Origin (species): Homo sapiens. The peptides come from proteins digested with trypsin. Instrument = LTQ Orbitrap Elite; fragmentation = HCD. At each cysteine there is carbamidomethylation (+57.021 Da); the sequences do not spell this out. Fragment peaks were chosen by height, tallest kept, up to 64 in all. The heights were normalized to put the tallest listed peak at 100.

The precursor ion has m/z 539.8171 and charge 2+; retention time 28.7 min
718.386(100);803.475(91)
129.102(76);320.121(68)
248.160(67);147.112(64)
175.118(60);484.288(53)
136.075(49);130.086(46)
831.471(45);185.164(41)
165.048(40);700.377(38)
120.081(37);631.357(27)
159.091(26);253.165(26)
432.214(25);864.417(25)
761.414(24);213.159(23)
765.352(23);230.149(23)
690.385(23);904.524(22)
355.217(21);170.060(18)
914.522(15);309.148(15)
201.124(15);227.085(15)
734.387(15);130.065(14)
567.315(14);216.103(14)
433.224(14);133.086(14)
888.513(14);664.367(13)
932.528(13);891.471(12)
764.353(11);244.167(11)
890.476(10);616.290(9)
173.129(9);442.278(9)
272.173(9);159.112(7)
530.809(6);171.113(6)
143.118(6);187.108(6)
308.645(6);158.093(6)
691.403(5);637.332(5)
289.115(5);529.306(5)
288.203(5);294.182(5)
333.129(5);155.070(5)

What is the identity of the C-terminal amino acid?
K, that is, lysine.

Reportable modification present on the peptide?
Modifications to report: none.

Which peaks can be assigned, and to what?
147.112 y1; 248.160 y2; 484.288 b4; 631.357 b5; 718.386 b6; 831.471 b7; 932.528 b8; 129.102 y1-H2O; 130.086 y1-NH3; 230.149 y2-H2O; 253.165 b2-NH3; 700.377 b6-H2O; 803.475 a7; 904.524 a8; 530.809 precursor-H2O 2+; 120.081 imm F

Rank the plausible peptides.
{"IRVDFSITK": "high, 99%"}